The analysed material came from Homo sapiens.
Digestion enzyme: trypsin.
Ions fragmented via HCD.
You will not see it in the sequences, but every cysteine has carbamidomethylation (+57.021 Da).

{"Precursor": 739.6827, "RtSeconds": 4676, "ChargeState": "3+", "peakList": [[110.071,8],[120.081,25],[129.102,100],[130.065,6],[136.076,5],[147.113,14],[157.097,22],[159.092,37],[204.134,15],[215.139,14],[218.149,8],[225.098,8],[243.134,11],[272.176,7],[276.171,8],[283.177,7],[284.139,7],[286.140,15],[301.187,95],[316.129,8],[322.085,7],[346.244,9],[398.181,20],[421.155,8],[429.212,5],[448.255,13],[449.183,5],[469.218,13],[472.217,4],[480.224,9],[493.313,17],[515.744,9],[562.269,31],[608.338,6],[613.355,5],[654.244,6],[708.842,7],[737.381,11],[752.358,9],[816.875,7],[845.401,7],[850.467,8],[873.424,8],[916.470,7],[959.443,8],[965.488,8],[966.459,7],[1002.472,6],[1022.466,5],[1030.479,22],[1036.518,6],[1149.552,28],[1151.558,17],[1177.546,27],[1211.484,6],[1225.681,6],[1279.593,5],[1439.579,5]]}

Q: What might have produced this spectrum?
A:
- (carb)-IEWLESHQDADIEDFKAK - fairly high

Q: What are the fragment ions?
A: 147.113 -> y_1 +K; 218.149 -> y_2 +A; 346.244 -> y_3 +K; 493.313 -> y_4 +F; 608.338 -> y_5 +D; 737.381 -> y_6 +E; 850.467 -> y_7 +I; 965.488 -> y_8 +D; 1151.558 -> y_10 +DA; 708.842 -> y_12²⁺ +HQ; 752.358 -> y_13²⁺ +S; 816.875 -> y_14²⁺ +E; 873.424 -> y_15²⁺ +L; 966.459 -> y_16²⁺ +W; 157.097 -> b_1 +(carb)-I; 286.140 -> b_2 +E; 472.217 -> b_3 +W; 1022.466 -> y_17-NH3²⁺; 129.102 -> a_1; 215.139 -> int(LE-CO); 225.098 -> int(SH); 243.134 -> int(LE); 276.171 -> int(FK); 316.129 -> int(EW); 429.212 -> int(EWL); 110.071 -> imm H; 120.081 -> imm F; 159.092 -> imm W

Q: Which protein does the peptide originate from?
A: Endoplasmic reticulum chaperone BiP (HSPA5, P11021), residues 602 to 619.